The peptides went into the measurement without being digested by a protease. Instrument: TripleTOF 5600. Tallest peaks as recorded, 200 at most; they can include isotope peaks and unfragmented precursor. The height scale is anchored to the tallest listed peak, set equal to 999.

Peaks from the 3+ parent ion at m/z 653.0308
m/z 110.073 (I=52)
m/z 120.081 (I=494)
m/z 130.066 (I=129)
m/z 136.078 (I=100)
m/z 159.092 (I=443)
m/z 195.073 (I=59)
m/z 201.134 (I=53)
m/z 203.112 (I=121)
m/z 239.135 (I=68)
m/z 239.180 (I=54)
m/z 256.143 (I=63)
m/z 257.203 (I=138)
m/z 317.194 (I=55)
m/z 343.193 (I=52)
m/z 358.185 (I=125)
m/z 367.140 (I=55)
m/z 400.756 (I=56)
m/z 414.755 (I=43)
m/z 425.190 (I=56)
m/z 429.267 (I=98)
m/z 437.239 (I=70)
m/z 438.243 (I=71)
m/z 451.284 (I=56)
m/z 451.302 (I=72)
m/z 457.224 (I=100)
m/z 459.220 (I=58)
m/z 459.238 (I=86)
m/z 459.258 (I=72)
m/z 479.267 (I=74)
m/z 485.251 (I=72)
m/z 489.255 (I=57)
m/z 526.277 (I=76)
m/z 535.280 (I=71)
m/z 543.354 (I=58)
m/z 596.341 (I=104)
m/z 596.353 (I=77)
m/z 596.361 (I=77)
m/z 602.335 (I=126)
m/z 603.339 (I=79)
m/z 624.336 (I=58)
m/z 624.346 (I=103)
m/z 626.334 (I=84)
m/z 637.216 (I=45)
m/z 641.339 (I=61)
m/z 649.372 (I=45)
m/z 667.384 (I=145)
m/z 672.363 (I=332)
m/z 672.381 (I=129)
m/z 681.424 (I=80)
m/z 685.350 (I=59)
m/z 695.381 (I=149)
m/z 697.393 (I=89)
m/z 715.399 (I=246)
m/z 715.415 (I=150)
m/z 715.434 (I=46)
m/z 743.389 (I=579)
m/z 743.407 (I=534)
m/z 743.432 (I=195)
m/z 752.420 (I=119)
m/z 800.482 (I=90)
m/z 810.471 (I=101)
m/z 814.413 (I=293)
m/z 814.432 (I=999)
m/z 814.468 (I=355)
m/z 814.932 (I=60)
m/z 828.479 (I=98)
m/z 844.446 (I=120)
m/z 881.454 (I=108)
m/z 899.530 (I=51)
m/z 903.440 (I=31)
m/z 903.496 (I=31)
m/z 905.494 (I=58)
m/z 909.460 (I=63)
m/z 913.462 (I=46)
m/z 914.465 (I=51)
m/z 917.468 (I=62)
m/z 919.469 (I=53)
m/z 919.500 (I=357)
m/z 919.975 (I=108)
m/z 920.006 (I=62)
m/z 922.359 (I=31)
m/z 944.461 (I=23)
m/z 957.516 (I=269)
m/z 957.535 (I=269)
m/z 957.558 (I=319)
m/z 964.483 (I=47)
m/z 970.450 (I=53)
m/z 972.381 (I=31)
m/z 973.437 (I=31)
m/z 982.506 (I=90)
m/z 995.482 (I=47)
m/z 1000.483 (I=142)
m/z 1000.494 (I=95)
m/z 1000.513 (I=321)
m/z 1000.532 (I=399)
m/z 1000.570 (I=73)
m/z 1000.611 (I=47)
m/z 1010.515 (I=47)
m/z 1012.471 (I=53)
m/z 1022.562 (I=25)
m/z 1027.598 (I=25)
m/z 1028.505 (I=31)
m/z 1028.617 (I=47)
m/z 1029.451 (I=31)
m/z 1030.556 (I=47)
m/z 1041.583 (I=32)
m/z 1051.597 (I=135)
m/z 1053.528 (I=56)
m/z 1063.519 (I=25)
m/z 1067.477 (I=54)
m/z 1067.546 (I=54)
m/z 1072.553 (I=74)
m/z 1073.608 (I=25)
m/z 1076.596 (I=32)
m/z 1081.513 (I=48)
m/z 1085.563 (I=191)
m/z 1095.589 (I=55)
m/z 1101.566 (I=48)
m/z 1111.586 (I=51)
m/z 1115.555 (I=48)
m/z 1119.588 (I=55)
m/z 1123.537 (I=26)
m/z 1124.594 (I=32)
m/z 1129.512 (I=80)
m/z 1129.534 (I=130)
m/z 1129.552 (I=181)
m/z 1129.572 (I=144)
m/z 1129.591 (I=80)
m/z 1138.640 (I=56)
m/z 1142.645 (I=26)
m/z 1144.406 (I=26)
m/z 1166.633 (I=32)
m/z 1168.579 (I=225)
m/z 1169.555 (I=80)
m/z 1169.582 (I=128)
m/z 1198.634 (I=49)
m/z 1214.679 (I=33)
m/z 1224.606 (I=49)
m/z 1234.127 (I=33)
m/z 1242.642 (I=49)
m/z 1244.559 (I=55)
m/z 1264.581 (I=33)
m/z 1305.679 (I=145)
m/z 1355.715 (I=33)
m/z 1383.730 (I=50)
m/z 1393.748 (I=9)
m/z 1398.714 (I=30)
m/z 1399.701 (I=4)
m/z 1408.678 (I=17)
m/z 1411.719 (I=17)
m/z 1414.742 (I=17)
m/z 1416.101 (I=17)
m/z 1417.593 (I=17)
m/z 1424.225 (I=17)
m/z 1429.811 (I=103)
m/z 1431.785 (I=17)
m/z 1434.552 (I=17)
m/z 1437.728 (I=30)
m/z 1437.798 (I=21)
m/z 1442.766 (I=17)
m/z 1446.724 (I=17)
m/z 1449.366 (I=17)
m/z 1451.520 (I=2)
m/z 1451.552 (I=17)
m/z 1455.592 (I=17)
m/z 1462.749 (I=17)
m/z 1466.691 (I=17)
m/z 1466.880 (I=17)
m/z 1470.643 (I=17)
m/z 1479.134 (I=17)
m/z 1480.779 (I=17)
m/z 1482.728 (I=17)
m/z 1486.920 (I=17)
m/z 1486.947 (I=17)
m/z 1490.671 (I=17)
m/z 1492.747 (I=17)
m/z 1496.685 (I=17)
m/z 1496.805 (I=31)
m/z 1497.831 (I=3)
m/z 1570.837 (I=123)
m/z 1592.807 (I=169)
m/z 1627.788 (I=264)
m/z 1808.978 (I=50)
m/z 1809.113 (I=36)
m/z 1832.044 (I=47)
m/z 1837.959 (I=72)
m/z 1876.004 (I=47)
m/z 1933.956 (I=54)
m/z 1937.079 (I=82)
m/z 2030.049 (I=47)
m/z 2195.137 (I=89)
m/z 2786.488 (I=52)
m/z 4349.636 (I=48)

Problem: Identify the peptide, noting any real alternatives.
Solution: FPKTQILEWAAERGPIT, very likely, 90%

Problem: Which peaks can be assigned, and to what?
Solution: 814.432: y8 | 743.407: y7 | 120.081: F immonium | 159.092: W immonium | 919.500: b16++ | 672.363: y6 | 1000.513: y9 | 957.535: b8 | 715.415: b6 | 1129.572: y10 | 602.335: b5 | 1570.837: b13 | 810.471: b7-H2O | 982.506: y9-H2O | 697.393: b6-H2O | 681.424: internal PKTQIL | 603.339: b5 isotope | 479.267: b8++ | 1837.959: b16 | 920.006: b16++ isotope | 905.494: y16++ | 1242.642: y11 | 414.755: b7++ | 1355.715: y12 | 1414.742: b12

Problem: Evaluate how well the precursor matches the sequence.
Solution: Compared with the calculated m/z (653.0229), the error amounts to +12.1 ppm.

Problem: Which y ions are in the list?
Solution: y6, y7, y8, y9, y10, y11, y12 and y16.

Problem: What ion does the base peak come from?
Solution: m/z 814.432 corresponds to y8, i.e. the last 8 residues (AAERGPIT), charge 1+.

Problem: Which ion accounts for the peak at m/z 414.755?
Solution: The annotation at m/z 414.755 is b7++, which stands for the first 7 residues (FPKTQIL), charge 2+.